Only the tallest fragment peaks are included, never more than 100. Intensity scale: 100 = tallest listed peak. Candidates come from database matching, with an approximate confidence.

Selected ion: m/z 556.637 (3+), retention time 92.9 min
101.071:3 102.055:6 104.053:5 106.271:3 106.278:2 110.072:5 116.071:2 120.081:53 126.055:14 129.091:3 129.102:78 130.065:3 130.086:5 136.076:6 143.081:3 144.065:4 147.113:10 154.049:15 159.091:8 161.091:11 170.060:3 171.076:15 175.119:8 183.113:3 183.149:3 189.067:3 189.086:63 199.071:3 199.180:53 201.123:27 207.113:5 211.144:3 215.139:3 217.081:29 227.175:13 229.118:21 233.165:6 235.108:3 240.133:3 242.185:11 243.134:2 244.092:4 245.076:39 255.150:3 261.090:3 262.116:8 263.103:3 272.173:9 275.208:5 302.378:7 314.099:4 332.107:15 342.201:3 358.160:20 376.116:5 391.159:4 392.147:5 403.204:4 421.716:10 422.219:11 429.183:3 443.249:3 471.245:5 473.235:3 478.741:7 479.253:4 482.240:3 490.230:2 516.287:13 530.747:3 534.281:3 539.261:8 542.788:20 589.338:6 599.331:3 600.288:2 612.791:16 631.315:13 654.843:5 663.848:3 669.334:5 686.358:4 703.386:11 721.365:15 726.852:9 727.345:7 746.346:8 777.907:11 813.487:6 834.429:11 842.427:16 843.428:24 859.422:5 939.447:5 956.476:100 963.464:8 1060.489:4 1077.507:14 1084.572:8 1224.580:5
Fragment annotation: E immonium at 102.055, y(1)+ at 175.119, a(2)+ at 199.180, b(2)+ at 227.175, b(3)+ at 342.201, int(LDE) at 358.160, y(3)+ at 403.204, a(4)+ at 443.249, b(4)+ at 471.245, y(8)++ at 478.741, y(4)+ at 516.287, y(9)-NH3++ at 534.281, y(9)++ at 542.788, y(10)++ at 599.331, y(5)+ at 631.315, y(11)-H2O++ at 654.843, y(11)++ at 663.848, y(12)++ at 721.365, y(6)+ at 746.346, y(13)++ at 777.907, y(7)+ at 859.422, y(8)-NH3+ at 939.447, y(8)+ at 956.476, y(9)+ at 1084.572
Proposed peptide: ILDEIKPLDDLNNR
Confidence in the match: 99%
PTMs: none
Elemental formula: C72H122N20O25
Calculated mass: 1666.8890 Da
Order not shown by the fragments: none
Further peaks fit a co-eluting peptide: SEDLFNEMNWQKK, 3+, precursor 556.93. Ions: y(1)+ at 147.113, b(2)+ at 217.081, y(2)+ at 275.208, b(3)+ at 332.107, y(4)+ at 589.338, y(5)+ at 703.386, y(6)+ at 834.429, y(7)+ at 963.464, y(8)+ at 1077.507, y(9)+ at 1224.580

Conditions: The study's record names Mus musculus and Rattus norvegicus. Experimental condition: material: brain membrane fraction; treatment: none (input membranes); method: Q Exactive HF-X, HCD top25. The digesting enzyme was trypsin. Fragmentation used: HCD.